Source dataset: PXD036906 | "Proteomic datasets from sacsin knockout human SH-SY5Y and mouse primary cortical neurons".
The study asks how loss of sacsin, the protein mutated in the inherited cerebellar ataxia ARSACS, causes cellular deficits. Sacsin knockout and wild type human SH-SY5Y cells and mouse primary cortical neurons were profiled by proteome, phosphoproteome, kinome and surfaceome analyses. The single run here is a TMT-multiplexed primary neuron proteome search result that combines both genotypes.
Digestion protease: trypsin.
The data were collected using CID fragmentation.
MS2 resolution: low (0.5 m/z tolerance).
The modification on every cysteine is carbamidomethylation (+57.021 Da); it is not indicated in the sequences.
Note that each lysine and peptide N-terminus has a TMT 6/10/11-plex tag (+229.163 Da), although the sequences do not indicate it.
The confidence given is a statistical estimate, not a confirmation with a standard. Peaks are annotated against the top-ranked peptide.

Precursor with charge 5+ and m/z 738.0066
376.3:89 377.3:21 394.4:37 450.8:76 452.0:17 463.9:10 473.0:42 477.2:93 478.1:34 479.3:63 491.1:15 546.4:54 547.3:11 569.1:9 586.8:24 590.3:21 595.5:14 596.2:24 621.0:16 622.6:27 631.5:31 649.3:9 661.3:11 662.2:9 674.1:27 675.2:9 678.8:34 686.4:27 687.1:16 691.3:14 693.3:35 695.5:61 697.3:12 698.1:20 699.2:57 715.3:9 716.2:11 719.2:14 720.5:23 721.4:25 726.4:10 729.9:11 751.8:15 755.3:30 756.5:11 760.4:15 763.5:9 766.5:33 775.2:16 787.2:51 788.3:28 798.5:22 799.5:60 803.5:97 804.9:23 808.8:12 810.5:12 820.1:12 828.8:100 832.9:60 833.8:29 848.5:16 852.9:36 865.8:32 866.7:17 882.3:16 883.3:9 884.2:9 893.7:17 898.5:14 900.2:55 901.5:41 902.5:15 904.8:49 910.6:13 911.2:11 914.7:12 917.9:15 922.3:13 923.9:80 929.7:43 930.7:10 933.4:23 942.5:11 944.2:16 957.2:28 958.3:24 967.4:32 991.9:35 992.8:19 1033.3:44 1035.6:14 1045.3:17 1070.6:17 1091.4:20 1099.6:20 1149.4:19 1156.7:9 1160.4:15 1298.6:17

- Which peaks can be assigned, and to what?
  376.3 -> y1+ | 377.3 -> y1+ isotope | 473.0 -> b2+ | 477.2 -> y2+ | 478.1 -> y2+ isotope | 590.3 -> y3+ | 661.3 -> y4+ | 674.1 -> b4+ | 675.2 -> b4+ isotope | 787.2 -> b5+ | 788.3 -> b5+ isotope | 882.3 -> b6-H2O+ | 883.3 -> b6-H2O+ isotope | 900.2 -> b6+ | 942.5 -> b17++ or y16-H2O++ | 944.2 -> y7+ | 957.2 -> b7+ | 991.9 -> b18++ | 1035.6 -> b19++ | 1045.3 -> y18++ | 1091.4 -> y8+ | 1099.6 -> b20++

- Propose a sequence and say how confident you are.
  {"QDSNLIGPEGGVLSSTVVSQVQAVFPEGALTK": "99%"}

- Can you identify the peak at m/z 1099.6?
  It is b20++ at m/z 1099.6: the first 20 residues (QDSNLIGPEGGVLSSTVVSQ), charge 2+.

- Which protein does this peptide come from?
  Ankyrin-2 (Ank2, Q8C8R3), residues 1126 to 1157.

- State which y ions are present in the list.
  y1, y2, y3, y4, y7, y8 and y18.

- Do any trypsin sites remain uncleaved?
  Missed sites: 0.